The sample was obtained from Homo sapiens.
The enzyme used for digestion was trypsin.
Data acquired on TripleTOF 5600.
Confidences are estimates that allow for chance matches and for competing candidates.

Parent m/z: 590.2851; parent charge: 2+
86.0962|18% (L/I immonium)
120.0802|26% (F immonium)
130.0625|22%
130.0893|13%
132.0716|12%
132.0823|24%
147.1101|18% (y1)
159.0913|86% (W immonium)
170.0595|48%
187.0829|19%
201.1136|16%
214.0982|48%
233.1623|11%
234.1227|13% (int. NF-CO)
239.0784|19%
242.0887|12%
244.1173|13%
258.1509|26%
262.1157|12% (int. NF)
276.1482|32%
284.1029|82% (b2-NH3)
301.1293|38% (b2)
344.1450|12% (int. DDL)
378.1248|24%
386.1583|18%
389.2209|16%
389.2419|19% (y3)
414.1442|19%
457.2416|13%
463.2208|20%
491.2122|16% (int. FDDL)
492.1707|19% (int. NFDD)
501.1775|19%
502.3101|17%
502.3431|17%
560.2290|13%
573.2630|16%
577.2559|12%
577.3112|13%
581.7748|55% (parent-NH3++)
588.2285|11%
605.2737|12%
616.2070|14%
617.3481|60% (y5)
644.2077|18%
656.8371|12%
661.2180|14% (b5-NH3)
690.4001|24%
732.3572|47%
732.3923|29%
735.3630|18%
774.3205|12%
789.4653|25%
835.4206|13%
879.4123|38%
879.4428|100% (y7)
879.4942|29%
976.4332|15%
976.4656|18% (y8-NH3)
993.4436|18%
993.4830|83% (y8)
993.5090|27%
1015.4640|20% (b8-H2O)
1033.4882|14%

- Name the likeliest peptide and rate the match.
  WNFDDLLEK (99%)

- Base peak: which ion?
  You are looking at y7 at m/z 879.4428, which corresponds to the last 7 residues (FDDLLEK), charge 1+.